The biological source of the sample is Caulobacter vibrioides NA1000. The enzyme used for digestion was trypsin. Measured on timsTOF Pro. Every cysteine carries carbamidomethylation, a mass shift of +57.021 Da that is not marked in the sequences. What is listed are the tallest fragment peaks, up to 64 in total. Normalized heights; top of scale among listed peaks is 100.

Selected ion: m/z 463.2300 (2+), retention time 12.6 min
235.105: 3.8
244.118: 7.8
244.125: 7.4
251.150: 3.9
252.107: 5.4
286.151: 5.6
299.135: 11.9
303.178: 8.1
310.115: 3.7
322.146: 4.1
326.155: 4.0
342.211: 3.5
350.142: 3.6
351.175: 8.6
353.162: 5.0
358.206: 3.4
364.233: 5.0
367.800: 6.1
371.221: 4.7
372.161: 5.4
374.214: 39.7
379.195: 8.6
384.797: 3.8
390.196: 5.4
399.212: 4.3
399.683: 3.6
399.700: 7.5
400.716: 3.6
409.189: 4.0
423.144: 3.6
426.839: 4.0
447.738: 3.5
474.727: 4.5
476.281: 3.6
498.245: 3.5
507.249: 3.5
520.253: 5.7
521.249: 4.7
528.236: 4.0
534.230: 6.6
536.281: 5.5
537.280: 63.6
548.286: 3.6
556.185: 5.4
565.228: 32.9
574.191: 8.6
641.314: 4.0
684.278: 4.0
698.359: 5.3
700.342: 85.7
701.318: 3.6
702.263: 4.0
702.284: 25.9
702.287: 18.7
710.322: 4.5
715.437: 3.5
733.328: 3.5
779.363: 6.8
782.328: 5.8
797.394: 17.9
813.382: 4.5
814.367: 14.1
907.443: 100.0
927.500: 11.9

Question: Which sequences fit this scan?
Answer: QPYYAQR, probability 99%

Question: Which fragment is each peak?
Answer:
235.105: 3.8 [?]
244.118: 7.8 [?]
244.125: 7.4 [?]
251.150: 3.9 [?]
252.107: 5.4 [?]
286.151: 5.6 [y2-NH3]
299.135: 11.9 [?]
303.178: 8.1 [y2]
310.115: 3.7 [?]
322.146: 4.1 [?]
326.155: 4.0 [?]
342.211: 3.5 [?]
350.142: 3.6 [?]
351.175: 8.6 [?]
353.162: 5.0 [?]
358.206: 3.4 [?]
364.233: 5.0 [?]
367.800: 6.1 [?]
371.221: 4.7 [?]
372.161: 5.4 [?]
374.214: 39.7 [y3]
379.195: 8.6 [?]
384.797: 3.8 [?]
390.196: 5.4 [?]
399.212: 4.3 [?]
399.683: 3.6 [?]
399.700: 7.5 [?]
400.716: 3.6 [?]
409.189: 4.0 [?]
423.144: 3.6 [?]
426.839: 4.0 [?]
447.738: 3.5 [?]
474.727: 4.5 [?]
476.281: 3.6 [?]
498.245: 3.5 [?]
507.249: 3.5 [?]
520.253: 5.7 [y4-NH3]
521.249: 4.7 [?]
528.236: 4.0 [?]
534.230: 6.6 [b4-H2O]
536.281: 5.5 [?]
537.280: 63.6 [y4]
548.286: 3.6 [?]
556.185: 5.4 [?]
565.228: 32.9 [?]
574.191: 8.6 [?]
641.314: 4.0 [?]
684.278: 4.0 [?]
698.359: 5.3 [?]
700.342: 85.7 [y5]
701.318: 3.6 [?]
702.263: 4.0 [?]
702.284: 25.9 [?]
702.287: 18.7 [?]
710.322: 4.5 [?]
715.437: 3.5 [?]
733.328: 3.5 [b6-H2O]
779.363: 6.8 [?]
782.328: 5.8 [?]
797.394: 17.9 [y6]
813.382: 4.5 [?]
814.367: 14.1 [?]
907.443: 100.0 [?]
927.500: 11.9 [?]

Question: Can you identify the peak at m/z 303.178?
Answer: The peak at m/z 303.178 is the ion y2, which here means the last 2 residues (QR), charge 1+.

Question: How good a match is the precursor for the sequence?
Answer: Error +0.1 ppm vs. calculated m/z 463.2300.

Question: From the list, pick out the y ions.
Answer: y2, y3, y4, y5 and y6.